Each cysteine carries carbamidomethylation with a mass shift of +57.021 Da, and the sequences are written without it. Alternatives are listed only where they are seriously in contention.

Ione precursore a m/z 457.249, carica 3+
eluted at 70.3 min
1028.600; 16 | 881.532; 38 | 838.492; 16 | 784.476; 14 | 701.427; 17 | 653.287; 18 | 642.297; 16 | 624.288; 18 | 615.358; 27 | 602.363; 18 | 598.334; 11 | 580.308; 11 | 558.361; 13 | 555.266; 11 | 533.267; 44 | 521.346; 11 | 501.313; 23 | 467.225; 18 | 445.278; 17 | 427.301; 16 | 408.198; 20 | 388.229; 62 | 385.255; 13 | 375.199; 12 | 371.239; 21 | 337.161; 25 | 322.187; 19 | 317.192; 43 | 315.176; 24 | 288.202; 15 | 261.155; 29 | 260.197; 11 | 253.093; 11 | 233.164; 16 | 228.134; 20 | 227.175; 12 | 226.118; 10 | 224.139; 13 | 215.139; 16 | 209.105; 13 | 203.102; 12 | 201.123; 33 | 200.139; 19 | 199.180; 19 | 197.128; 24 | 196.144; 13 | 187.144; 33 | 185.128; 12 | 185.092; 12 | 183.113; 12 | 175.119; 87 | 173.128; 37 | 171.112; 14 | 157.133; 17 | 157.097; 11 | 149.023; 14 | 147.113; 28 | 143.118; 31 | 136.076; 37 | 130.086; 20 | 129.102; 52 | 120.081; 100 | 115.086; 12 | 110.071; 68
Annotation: 175.119 y1 +R | 317.192 y3 +AA | 388.229 y4 +A | 501.313 y5 +L | 615.358 y6 +N | 337.161 b3 +AQH | 408.198 b4 +A | 555.266 b5 +F | 642.297 b6 +S | 598.334 y6-NH3 | 624.288 b6-H2O | 110.071 Imm-H | 120.081 Imm-F
Candidate sequences:
- AQHAFSINLAAAR [confident]
PTMs: none
Monoisotopic mass: 1368.7262 Da
Intensity explained: 34%
Bonds covered: 9 of 12
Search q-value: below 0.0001
Observed mass: 1368.725 Da
Stretches of unproven order: A1-H3

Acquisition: Species sampled: Schistosoma mansoni. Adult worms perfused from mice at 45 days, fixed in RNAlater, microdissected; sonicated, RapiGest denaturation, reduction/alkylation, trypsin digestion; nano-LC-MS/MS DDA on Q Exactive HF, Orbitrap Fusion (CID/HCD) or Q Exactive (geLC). Sample conditions: material: male posterior third (back end); time: adult, 45 days after mouse infection; sex: male. Enzyme used for proteolysis: trypsin.